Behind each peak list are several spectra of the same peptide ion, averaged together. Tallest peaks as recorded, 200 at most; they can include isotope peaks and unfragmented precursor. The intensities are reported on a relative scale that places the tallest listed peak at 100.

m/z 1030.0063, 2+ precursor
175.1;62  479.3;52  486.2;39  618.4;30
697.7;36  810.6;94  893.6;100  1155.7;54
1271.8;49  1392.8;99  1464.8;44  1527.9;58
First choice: ELTSTAGEDVVFAM(ox)NAFIK (0.60) / none of these (0.40)
Fragment matches: 810.6 (y7), 1155.7 (y10 +VVF), 1527.9 (y14)

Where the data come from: Species sampled: Zea mays. Dissociation method: HCD. Expect fragment mass errors of up to 0.5 m/z.